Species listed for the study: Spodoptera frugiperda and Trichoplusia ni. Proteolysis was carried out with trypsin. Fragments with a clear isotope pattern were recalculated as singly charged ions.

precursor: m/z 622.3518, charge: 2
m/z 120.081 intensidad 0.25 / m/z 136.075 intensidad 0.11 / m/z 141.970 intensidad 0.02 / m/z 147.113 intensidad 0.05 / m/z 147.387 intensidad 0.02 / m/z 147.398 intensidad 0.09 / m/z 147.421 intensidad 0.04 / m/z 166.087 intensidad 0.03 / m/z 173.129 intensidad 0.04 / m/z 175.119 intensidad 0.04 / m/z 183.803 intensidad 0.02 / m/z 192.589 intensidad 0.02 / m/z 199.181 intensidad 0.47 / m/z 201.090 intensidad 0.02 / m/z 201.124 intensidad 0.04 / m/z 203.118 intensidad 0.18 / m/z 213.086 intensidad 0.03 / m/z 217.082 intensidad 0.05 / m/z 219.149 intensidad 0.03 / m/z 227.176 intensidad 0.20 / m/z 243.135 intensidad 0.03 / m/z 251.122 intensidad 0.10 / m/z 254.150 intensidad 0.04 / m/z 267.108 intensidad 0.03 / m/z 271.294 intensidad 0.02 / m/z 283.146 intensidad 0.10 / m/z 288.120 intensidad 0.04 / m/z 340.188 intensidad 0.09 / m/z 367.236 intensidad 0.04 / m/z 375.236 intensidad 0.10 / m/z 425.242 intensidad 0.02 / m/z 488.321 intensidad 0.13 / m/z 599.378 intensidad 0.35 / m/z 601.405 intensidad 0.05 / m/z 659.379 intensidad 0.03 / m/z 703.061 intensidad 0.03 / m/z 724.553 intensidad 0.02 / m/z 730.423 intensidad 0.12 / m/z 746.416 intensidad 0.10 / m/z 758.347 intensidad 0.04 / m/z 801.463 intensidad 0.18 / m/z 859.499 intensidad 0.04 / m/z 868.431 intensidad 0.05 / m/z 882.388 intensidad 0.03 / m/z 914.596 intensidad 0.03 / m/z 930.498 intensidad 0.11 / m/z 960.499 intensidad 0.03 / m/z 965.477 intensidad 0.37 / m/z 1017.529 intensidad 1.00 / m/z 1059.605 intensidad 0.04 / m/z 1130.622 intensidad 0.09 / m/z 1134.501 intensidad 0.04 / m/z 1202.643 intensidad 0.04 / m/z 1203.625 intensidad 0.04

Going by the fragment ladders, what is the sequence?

The precursor has m/z 622.3518 and charge 2+, which gives a neutral mass of 1242.689 Da.

y ladder (C-terminus first), start = water + proton (19.018):
y1 147.113: +128.095 = K
y? 599.378: +452.265 = an unresolved gap
y? 730.423: +131.045 = M
y? 801.463: +71.040 = A
y? 930.498: +129.035 = a mass that would fit E
y? 1017.529: +87.031 = S
y? 1130.622: +113.093 = L/I
From the final y ion to the whole peptide (MH+): 113.07 = L/I

Together the steps give LLS(129.035 Da)AM(452.265 Da)K, with each open stretch written as its mass. Read L as L or I.

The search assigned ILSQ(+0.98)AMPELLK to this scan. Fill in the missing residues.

129.035: Q(+0.98), 129.043 by calculation
452.265: PELL, 452.263 by calculation
Calculated mass 1242.689 Da; observed 1242.689 Da.

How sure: 0.99
Ion assignments: 147.113 is y1; 173.129 is internal LS-CO; 199.181 is a2; 201.124 is internal LS; 217.082 is internal SQ(+0.98); 227.176 is b2; 243.135 is internal EL; 288.120 is internal SQ(+0.98)A; 340.188 is internal PEL; 425.242 is b4-H2O; 599.378 is y5; 730.423 is y6; 801.463 is y7; 930.498 is y8; 1017.529 is y9; 1130.622 is y10